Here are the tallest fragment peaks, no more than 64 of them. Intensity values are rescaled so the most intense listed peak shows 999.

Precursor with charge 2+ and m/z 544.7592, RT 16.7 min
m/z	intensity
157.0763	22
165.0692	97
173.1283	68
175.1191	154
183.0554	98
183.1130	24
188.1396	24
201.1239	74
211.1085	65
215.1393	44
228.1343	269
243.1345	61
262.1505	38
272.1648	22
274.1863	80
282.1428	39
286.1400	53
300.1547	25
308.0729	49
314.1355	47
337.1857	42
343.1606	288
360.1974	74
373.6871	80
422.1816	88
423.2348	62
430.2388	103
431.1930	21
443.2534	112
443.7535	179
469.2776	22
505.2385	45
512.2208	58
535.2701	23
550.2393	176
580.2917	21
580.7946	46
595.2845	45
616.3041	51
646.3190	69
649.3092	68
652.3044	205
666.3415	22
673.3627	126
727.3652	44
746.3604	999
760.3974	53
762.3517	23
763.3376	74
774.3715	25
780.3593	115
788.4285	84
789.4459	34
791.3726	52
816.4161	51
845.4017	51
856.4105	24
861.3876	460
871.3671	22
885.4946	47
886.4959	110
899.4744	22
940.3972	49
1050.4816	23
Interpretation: (+42.01)-GKDPVQC(+57.02)SR
ID confidence: very strong, 99%
Mods: acetylation on the N-terminus and carbamidomethylation on C7
Elemental formula: C43H73N15O16S
Theoretical neutral mass: 1087.5080 Da
Precursor mass error: -3.9 ppm
Share of listed intensity explained: 47%
Source protein: Parkinson disease protein 7 (PARK7, Q99497)
Protein's organism: Homo sapiens
Observed mass: 1087.504 Da
Marked peaks: {"175.1191": "y1", "211.1085": "b2-NH3", "228.1343": "b2", "262.1505": "y2", "343.1606": "b3", "373.6871": "y6++", "422.1816": "y3", "431.1930": "y7++", "550.2393": "y4", "649.3092": "y5", "746.3604": "y6", "861.3876": "y7"}
Likely co-fragmented peptide: M(+15.99)C(+57.02)QGGDFTR/2 at m/z 544.22, with b2 308.0729, y3 423.2348, y5 595.2845, y6 652.3044, y7 780.3593, y8 940.3972

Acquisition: The sample was prepared from Homo sapiens. MS/MS fragmentation: HCD.